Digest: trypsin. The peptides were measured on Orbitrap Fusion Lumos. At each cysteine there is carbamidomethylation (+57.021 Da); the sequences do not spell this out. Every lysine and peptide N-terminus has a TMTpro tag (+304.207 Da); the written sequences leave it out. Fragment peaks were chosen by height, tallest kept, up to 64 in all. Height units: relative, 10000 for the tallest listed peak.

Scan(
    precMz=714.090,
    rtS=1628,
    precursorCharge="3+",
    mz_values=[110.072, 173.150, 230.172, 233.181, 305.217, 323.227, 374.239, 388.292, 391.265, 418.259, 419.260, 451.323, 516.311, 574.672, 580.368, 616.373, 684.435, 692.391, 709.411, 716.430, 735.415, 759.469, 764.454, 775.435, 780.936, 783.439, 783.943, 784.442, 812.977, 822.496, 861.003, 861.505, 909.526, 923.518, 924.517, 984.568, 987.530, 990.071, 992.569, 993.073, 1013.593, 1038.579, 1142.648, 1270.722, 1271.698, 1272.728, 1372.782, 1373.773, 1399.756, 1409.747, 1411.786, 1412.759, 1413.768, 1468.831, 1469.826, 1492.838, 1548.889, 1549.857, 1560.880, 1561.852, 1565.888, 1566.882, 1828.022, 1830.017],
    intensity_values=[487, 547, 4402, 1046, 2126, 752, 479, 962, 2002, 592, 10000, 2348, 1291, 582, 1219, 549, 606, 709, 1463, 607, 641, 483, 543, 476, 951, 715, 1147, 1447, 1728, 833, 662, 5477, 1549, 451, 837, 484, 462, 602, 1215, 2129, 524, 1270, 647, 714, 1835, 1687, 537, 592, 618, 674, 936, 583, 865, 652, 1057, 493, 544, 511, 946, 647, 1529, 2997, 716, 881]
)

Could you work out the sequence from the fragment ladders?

Neutral mass 2139.248 Da (precursor m/z 714.090, 3+).

y series (read from the C-terminus; start 19.018, water plus a proton):
y1 451.323: +432.305 = K(+304.21)
y2 580.368: +129.045 = E
y3 709.411: +129.043 = E
y4 822.496: +113.085 = L/I
y5 909.526: +87.030 = S
y6 1038.579: +129.053 = E
Step from the last y ion to MH+: 1101.68 = a gap, left open

b series, read from the N-terminus, beginning at a proton (1.007):
b1 419.260: +418.253 = N with the terminal +304.21
b2 516.311: +97.051 = P
b? 1560.880: +1044.569 = a gap, left open
Last b ion to whole peptide (MH+, less water): 561.36 = a gap, left open

Given the precursor mass, the b ion at 516.311 and the y ion at 1038.579 break bonds that are 586.37 apart: a gap, left open

The steps fix NP{586.37}ESLEEK, where a mass stands for residues that they leave open. L is written for L/I.

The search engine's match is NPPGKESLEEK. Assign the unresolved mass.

- PGK[TMTpro]: calculated 586.376, observed 586.37
Calculated mass 2139.236 Da; observed 2139.248 Da.

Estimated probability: 0.99
Assigned peaks: y1 at 451.32, y2 at 580.37, y3 at 709.41, y4 at 822.50, y5 at 909.53, y6 at 1038.58, y8++ at 764.45, y9++ at 812.98, y10++ at 861.51, y10+++ at 574.67, b1 at 419.26, b2 at 516.31, b6++ at 616.37, b8++ at 716.43, b9 at 1560.88, y3-NH3 at 692.39, a1 at 391.27, tag ion at 305.22